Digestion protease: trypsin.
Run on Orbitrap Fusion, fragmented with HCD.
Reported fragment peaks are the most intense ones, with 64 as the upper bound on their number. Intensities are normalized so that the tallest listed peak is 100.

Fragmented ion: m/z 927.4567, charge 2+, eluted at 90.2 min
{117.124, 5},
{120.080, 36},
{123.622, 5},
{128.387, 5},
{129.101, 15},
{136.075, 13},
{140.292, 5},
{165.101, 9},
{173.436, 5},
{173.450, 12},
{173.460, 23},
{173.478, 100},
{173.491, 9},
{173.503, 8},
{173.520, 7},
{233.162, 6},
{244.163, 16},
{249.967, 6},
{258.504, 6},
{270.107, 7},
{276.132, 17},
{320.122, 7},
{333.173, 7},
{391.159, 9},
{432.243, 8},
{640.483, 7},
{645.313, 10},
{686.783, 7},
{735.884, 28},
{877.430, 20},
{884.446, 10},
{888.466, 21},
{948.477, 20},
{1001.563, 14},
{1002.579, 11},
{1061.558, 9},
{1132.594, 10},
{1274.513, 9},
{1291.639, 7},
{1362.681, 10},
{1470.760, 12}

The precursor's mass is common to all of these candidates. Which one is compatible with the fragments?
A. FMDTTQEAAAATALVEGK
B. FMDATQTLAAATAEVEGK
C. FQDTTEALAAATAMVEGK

Choice C, FQDTTEALAAATAMVEGK.

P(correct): 0.90
Fragment annotation: 120.080 -> imm(F); 877.430 -> y9; 948.477 -> y10; 276.132 -> b2; 129.101 -> y1-H2O; 1132.594 -> y12; 1362.681 -> y14; 1061.558 -> y11; 391.159 -> b3; 432.243 -> y4; 333.173 -> y3